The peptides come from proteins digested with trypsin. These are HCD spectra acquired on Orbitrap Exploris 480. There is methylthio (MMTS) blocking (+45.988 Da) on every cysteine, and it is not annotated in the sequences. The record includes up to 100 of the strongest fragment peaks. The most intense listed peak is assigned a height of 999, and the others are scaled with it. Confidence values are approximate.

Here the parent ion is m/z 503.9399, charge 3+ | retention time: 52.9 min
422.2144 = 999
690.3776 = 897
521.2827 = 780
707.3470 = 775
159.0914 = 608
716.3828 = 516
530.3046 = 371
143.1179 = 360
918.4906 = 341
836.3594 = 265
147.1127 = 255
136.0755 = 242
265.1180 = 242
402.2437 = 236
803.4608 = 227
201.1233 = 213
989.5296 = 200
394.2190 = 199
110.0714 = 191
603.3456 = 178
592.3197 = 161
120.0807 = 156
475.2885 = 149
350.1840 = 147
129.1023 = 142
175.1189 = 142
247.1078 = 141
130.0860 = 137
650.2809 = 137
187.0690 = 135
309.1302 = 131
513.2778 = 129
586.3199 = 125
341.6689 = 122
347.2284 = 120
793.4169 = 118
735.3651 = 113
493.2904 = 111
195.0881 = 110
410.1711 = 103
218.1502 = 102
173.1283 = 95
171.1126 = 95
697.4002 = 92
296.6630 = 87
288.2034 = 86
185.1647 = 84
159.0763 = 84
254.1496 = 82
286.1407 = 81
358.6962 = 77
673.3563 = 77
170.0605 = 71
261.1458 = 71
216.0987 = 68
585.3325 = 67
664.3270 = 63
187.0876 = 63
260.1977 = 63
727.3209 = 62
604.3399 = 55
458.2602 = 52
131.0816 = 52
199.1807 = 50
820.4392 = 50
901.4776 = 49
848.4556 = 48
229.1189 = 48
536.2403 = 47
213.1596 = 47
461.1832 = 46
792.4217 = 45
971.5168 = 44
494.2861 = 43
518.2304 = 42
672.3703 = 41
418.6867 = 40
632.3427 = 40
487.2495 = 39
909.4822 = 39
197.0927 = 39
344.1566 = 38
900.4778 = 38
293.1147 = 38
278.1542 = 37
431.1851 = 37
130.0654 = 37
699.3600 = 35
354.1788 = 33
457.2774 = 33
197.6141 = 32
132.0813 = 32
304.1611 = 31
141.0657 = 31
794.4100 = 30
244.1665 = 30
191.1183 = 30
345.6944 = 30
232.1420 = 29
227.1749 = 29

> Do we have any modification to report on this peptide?
No, none to report.

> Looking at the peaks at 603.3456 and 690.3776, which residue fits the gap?
The observed gap, 87.0320, agrees with the residue mass of serine (S), 87.0320.

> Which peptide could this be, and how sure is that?
HGGGIVADLSQQSLK
Assignment confidence: near certain

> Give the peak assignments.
{"b5": 422.21, "y6": 690.38, "b6": 521.28, "b8": 707.35, "int(GI-CO)": 143.12, "y8": 918.49, "y1": 147.11, "y7": 803.46, "int(LS)": 201.12, "y9": 989.53, "a5": 394.22, "immonium H": 110.07, "y5": 603.35, "b7": 592.32, "y4": 475.29, "y1-H2O": 129.10, "y1-NH3": 130.09, "b4": 309.13, "y5-NH3": 586.32, "y3": 347.23, "a6": 493.29, "b2": 195.09, "int(LS-CO)": 173.13, "int(GI)": 171.11, "b7²⁺": 296.66, "int(IV-CO)": 185.16, "int(VAD)": 286.14, "y6-NH3": 673.36, "b6²⁺": 261.15, "int(SQ)": 216.10, "y5-H2O": 585.33, "y2": 260.20, "y4-NH3": 458.26, "b9": 820.44, "int(DL)": 229.12, "int(IV)": 213.16, "y9-H2O": 971.52, "y6-H2O": 672.37, "int(SQQ)": 344.16, "y8-H2O": 900.48, "int(SQQS)": 431.19, "b8²⁺": 354.18, "y4-H2O": 457.28, "y6²⁺": 345.69}

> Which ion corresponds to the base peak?
The signal at m/z 422.2144 is annotated b5: the first 5 residues (HGGGI), charge 1+.

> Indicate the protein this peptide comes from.
Protein phosphatase 1 regulatory subunit 7 (Ppp1r7, Q5HZV9), residues 35 to 49 (not unique: other genes encoding it, 1).

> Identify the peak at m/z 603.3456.
It is y5 at m/z 603.3456: the last 5 residues (QQSLK), charge 1+.

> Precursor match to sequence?
The theoretical value, m/z 503.9388, yields a relative error of +2.1 ppm.